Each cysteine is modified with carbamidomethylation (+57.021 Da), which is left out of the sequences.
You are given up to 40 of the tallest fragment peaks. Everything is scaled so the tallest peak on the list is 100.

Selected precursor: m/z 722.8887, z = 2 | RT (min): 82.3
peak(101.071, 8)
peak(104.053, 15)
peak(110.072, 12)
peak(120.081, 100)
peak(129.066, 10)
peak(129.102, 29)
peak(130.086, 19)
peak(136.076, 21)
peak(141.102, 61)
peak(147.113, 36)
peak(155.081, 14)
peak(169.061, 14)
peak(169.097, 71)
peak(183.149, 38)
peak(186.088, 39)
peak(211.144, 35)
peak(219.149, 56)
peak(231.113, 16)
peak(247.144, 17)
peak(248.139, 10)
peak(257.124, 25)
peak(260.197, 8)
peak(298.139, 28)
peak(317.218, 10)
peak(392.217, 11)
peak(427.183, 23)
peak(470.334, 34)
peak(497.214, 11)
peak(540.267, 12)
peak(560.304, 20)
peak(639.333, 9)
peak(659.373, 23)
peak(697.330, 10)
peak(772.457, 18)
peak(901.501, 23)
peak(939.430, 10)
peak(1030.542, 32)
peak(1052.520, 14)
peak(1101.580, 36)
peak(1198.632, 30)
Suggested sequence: VFPAEELVNEAVK
Conf.: 99%
Mods: none; Error: +1.3 ppm; Matched intensity: 65%; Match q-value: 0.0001; Measured neutral mass: 1443.763 Da; Order not fixed by the main ion series: V1-F2, N9-E10, A11-V12
Identified fragments: 120.081 Imm-F, 169.097 PA internal, 141.102 PA-CO internal, 219.149 a2+, 147.113 y1+, 1101.580 y10+, 1030.542 y9+, 1198.632 y11+, 129.102 y1-H2O+, 298.139 PAE internal, 901.501 y8+, 427.183 PAEE internal, 659.373 y6+, 560.304 y5+, 130.086 y1-NH3+, 772.457 y7+, 247.144 b2+, 540.267 PAEEL internal, 317.218 y3+, 639.333 PAEELV internal

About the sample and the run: The proteins were cleaved with trypsin. Data were collected on Q Exactive.